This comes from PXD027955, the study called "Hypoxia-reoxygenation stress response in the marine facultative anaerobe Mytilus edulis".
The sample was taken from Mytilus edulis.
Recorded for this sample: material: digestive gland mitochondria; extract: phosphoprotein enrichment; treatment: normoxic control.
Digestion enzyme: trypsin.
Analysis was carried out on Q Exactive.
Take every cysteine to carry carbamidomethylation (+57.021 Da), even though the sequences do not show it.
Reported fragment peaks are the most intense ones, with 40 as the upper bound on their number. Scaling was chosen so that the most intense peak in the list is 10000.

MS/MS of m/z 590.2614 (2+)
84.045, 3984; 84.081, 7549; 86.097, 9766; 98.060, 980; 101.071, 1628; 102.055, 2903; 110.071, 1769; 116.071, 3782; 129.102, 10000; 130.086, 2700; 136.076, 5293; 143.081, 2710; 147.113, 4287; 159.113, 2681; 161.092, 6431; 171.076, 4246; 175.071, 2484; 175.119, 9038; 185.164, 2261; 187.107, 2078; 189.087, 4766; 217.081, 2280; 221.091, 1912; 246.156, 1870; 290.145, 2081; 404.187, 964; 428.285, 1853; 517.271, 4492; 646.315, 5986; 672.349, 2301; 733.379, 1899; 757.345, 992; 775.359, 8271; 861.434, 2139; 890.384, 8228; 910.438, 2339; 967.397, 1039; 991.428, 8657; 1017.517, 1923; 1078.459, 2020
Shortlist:
* TSTDEENLDR 99%
Calculated mass: 1178.5051 Da
Share of listed intensity explained: 55%
Cleavages seen: 7 of 9
Observed mass: 1178.508 Da
Residues whose order the peaks leave open: T3-D4, N7-L8
Annotation:
86.10	imm(L/I)
175.12	y1
991.43	y8
775.36	y6
890.38	b8
161.09	a2
646.32	y5
189.09	b2
517.27	y4
171.08	b2-H2O
84.05	imm(E-H2O)
102.06	imm(E)
217.08	int(TD)
290.15	y2
1078.46	y9
757.35	y6-H2O